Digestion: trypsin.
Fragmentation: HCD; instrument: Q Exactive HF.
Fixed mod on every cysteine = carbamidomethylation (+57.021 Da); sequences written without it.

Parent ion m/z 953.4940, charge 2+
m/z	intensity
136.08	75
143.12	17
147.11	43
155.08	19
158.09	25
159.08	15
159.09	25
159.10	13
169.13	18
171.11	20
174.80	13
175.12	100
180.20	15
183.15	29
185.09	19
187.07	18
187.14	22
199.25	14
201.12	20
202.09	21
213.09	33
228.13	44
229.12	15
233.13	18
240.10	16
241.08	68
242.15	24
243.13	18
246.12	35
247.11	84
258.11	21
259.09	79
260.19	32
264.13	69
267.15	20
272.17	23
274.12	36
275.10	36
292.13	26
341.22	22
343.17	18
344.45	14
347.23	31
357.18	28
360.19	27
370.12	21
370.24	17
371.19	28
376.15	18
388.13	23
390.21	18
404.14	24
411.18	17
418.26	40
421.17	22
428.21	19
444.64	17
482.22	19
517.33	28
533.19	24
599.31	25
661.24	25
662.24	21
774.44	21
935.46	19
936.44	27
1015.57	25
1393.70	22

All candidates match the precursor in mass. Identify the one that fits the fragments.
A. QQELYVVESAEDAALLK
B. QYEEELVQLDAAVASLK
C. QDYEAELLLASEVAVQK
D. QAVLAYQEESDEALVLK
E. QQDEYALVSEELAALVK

QYEEELVQLDAAVASLK, candidate B. Series b and y, matched ions: 2 for A, 9 for B, 1 for C, 2 for D and 1 for E.

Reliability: confident, 99%
Peak identities:
147.11 y1
260.19 y2
347.23 y3
418.26 y4
517.33 y5
774.44 y8
1015.57 y10
292.13 b2
421.17 b3
274.12 b2-H2O
275.10 b2-NH3
404.14 b3-NH3
533.19 b4-NH3
661.24 b5-H2O
662.24 b5-NH3
264.13 a2
242.15 internal AAV
258.11 internal DAA
341.22 internal LVQ
357.18 internal QLD
370.12 internal EEE-H2O
371.19 internal LDAA
388.13 internal EEE
428.21 internal QLDA
136.08 Imm-Y